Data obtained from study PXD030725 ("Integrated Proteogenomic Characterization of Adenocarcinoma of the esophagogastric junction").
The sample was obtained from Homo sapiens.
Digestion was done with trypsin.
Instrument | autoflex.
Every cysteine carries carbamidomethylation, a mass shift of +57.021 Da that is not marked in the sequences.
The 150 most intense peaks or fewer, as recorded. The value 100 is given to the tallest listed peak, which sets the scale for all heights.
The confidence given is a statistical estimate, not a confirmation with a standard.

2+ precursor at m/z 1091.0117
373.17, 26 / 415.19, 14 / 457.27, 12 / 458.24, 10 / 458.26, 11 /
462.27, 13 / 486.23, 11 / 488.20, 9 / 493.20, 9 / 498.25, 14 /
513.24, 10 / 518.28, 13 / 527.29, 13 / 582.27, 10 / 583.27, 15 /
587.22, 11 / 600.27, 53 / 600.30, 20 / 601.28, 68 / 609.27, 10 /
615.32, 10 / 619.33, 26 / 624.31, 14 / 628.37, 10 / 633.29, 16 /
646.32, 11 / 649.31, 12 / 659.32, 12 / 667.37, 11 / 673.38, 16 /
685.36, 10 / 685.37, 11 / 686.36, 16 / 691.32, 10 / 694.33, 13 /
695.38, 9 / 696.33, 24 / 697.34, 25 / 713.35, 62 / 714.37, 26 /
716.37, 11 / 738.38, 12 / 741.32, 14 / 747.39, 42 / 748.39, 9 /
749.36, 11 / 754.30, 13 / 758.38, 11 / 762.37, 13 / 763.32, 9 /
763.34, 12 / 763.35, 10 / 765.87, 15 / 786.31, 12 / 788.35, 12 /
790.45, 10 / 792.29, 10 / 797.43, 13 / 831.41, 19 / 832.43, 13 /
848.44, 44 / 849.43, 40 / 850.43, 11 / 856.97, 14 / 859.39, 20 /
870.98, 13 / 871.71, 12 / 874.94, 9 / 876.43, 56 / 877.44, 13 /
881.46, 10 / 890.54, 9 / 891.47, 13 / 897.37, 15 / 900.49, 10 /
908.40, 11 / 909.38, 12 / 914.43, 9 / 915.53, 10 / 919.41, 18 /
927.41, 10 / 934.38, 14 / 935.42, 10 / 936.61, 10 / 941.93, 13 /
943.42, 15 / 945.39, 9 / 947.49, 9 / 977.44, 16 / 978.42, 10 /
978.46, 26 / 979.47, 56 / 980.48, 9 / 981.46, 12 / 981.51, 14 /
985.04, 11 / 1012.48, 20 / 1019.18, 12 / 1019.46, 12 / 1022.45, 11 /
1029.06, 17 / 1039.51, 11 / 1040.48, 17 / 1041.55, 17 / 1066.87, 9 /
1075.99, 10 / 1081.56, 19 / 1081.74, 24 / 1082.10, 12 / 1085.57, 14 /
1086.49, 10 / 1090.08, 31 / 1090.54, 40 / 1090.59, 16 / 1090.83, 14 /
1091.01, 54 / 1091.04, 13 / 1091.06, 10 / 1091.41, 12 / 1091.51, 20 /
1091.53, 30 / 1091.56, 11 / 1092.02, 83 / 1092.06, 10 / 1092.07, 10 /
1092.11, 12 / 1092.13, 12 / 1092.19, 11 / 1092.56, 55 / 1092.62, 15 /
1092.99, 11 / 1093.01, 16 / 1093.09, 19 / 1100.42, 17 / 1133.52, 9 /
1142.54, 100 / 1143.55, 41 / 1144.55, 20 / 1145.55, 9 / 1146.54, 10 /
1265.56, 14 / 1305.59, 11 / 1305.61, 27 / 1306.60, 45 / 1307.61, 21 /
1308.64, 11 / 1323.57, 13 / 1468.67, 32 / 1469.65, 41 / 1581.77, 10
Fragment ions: 518.28: y4 | 619.33: y5 +T | 747.39: y6 +Q | 848.44: y7 +T | 979.47: y8 +M | 1142.54: y9 +Y | 1305.61: y10 +Y | 1468.67: y11 +Y | 1581.77: y12 +L | 941.93: y14 2+ +WD | 977.44: y15 2+ +A | 600.27: b5 | 713.35: b6 +L | 876.43: b7 +Y | 1039.51: b8 +Y | 831.41: y7-NH3 | 582.27: b5-H2O | 696.33: b6-NH3 | 859.39: b7-NH3 | 1022.45: b8-NH3 | 685.37: a6 | 1091.01: p 2+ | 488.20: internal-QTEE | 748.39: y6 13C | 877.44: b7 13C | 980.48: y8 13C | 1143.55: y9 13C | 1144.55: y9 13C2 | 1145.55: y9 13C3
Interpretation: INAWDLYYYMTQTEELK (0.99)
Modified residues: none
Precursor error: -2.2 ppm
Backbone bonds with an ion: 11 of 16
Measured neutral mass: 2180.009 Da
Order not fixed by the main ion series: I1-N2, W4-D5, E14-K17